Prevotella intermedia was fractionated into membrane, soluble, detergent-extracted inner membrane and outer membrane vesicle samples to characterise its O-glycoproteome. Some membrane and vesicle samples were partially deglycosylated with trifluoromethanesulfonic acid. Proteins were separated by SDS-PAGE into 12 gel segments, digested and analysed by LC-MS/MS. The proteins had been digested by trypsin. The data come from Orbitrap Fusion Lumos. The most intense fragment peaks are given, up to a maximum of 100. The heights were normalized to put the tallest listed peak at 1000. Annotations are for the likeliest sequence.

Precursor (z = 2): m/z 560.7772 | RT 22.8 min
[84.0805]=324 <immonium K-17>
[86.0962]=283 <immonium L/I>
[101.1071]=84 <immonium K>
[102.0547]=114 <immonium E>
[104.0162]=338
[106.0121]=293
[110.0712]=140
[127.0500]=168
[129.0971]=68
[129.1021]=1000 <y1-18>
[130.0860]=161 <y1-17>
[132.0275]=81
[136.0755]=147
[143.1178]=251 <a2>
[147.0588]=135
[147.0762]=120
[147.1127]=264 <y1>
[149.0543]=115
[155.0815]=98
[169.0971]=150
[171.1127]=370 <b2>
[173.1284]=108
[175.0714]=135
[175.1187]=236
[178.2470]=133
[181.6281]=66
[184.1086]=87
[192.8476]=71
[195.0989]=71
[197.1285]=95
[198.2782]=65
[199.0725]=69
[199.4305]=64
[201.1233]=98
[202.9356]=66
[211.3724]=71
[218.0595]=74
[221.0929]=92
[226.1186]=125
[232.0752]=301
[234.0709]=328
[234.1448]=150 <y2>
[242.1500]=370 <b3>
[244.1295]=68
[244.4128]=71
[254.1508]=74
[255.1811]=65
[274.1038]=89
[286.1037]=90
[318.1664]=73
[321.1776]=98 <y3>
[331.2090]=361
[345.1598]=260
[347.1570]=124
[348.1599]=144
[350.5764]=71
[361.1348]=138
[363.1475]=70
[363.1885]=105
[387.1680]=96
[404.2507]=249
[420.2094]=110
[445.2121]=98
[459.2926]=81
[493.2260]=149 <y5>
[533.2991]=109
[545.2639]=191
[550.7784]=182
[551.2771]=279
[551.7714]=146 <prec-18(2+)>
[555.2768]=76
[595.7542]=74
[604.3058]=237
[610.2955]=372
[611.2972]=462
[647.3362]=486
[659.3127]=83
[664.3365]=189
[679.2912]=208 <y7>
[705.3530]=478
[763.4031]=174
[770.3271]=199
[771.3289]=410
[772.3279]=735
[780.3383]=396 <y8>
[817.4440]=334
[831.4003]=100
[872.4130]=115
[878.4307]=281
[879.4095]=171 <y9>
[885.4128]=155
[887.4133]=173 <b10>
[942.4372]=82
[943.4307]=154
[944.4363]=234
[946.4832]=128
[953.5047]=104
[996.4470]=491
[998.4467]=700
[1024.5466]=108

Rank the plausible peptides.
GLAVTGEGN[+0.9840]SSK
Chance of being right: 0.95

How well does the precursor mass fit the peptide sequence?
The calculated m/z is 560.7777, so the error is -0.8 ppm.

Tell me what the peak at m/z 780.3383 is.
m/z 780.3383: y8, the last 8 residues (TGEGNSSK), charge 1+.

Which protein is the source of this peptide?
Membrane protein (PI172_2121, A0AAD1BJK9), residues 341 to 352; it is shared, with other genes numbering 10.